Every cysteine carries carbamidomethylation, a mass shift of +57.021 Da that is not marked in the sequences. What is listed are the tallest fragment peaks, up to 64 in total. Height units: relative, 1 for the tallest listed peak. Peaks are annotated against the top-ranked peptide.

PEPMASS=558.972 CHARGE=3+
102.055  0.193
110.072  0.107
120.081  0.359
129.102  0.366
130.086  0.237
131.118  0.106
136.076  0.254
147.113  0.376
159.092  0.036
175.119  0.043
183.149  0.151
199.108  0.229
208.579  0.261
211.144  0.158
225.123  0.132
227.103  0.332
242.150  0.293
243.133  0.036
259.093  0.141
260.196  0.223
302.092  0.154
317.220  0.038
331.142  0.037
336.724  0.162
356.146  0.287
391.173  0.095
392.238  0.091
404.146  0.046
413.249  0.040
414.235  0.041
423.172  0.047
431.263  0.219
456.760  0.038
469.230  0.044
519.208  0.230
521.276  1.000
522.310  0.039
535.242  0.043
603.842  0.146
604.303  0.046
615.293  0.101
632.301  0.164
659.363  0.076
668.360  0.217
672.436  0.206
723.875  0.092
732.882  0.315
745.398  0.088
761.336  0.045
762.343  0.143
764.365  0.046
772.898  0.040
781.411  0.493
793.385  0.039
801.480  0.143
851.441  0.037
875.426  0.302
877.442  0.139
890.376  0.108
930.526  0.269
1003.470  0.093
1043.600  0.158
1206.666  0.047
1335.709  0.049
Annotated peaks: 147.113 = y1, 260.196 = y2, 317.220 = y3, 431.263 = y4, 672.436 = y6, 336.724 = y6(2+), 801.480 = y7, 930.526 = y8, 1043.600 = y9, 522.310 = y9(2+), 1206.666 = y10, 603.842 = y10(2+), 1335.709 = y11, 668.360 = y11(2+), 732.882 = y12(2+), 781.411 = y13(2+), 521.276 = y13(3+), 211.144 = b2, 469.230 = b4, 632.301 = b5, 1003.470 = b8, 129.102 = y1-18, 130.086 = y1-17, 413.249 = y4-18, 414.235 = y4-17, 392.238 = y7-18(2+), 456.760 = y8-18(2+), 659.363 = y11-18(2+), 723.875 = y12-18(2+), 772.898 = y13-17(2+), 183.149 = a2, 199.108 = int. PE-28, 225.123 = int. LE-18, 227.103 = int. PE, 243.133 = int. LE, 259.093 = int. EE, 356.146 = int. PEE, 519.208 = int. PEEY, 535.242 = int. EEYL, 761.336 = int. PEEYLE, 102.055 = imm. E, 136.076 = imm. Y
Likeliest peptide: LPEEYLEELKNGLK 99%
Elemental formula: C76H123N17O25 | Calculated monoisotopic mass: 1673.8876 Da | Cleavages seen: 12 of 13 | Observed mass: 1673.894 Da

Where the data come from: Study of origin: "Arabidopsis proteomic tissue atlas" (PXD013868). Sample: Arabidopsis thaliana. Sample details: strain: Columbia-0; genotype: wild type. The digestion used trypsin. Acquisition details: instrument Q Exactive HF, fragmentation HCD.